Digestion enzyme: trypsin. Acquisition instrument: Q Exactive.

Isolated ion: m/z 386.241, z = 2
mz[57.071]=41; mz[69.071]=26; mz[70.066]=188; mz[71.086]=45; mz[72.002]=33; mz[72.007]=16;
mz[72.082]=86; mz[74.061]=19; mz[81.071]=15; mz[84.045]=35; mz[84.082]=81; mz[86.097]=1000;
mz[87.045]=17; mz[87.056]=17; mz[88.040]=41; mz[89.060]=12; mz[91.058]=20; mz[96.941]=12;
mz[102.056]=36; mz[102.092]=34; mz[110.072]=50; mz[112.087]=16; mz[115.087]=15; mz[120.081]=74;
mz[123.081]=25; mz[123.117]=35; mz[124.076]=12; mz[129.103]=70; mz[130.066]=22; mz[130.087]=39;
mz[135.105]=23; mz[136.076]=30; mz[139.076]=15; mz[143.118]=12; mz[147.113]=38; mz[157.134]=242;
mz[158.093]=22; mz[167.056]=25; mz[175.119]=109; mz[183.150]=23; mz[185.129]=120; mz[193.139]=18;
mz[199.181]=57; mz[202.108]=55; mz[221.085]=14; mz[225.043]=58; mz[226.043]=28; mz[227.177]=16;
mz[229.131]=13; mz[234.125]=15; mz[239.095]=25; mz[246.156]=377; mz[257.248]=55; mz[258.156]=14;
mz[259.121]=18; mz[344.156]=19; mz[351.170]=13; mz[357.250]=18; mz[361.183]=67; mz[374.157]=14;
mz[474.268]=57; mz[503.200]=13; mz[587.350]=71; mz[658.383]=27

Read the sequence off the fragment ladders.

The uncharged mass of the precursor at m/z 386.241 (2+) is 770.467 Da.

From the C-terminus, the y series, with water plus one proton (19.018) as its origin:
y1 175.119: +156.101 = R
y2 246.156: +71.037 = A
y3 361.183: +115.027 = D
y4 474.268: +113.085 = L/I
y5 587.350: +113.082 = L/I
y6 658.383: +71.033 = A
Subtracting the last y ion from MH+: 113.09 = L/I

With a calculated mass of 770.465 Da, LAIIDAR is the matched peptide. The mass differences alone cannot distinguish L from I.

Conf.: confident
Assigned peaks:
m/z 175.119: y_1
m/z 246.156: y_2
m/z 361.183: y_3
m/z 474.268: y_4
m/z 587.350: y_5
m/z 658.383: y_6
m/z 185.129: b_2
m/z 158.093: y_1-NH3
m/z 229.131: y_2-NH3
m/z 344.156: y_3-NH3
m/z 157.134: a_2
m/z 199.181: int(II-CO)
m/z 227.177: int(II)
m/z 86.097: Imm-L/I
m/z 88.040: Imm-D
m/z 112.087: Imm-R-NH3